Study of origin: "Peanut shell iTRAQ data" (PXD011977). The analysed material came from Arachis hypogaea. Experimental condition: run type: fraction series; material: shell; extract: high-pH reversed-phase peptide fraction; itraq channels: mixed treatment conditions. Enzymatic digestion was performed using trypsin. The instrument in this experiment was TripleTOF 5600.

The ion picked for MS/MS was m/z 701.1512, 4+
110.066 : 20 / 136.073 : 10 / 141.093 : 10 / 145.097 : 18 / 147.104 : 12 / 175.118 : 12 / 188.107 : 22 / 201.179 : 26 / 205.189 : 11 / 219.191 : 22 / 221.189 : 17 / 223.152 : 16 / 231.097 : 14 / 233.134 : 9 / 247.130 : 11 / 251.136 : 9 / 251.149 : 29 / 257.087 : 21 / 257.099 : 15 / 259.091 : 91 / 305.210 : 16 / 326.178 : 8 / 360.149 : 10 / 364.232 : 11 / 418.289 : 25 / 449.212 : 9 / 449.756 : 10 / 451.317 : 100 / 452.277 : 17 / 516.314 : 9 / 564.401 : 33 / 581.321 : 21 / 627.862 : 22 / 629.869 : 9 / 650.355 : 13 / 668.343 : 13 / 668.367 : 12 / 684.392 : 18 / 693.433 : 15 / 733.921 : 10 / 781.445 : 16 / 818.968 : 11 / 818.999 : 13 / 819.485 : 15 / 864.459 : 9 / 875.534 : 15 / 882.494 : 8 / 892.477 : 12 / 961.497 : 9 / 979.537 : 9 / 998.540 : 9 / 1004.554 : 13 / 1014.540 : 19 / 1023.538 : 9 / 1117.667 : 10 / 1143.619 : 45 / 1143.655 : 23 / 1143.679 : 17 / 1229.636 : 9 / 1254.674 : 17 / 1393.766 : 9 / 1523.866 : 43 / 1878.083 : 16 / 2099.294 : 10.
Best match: HLILK(+304.21)DDDIVGILETEEIK(+304.21) (99%)
Calculated monoisotopic mass: 2800.6047 Da
Precursor mass error: -10.4 ppm
Bond coverage: 11 of 18
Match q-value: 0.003
Measured neutral mass: 2800.576 Da
Order not shown by the fragments: H1-L2, L4-D8, E14-E16
Marked peaks: {"451.32": "y1", "1523.87": "b11", "564.40": "y2", "251.15": "b2", "627.86": "b8(2+)", "684.39": "b9(2+)", "223.15": "a2", "305.21": "intact tag", "875.53": "b13(2+)", "693.43": "y3", "364.23": "b3", "818.97": "b12(2+)", "733.92": "b10(2+)"}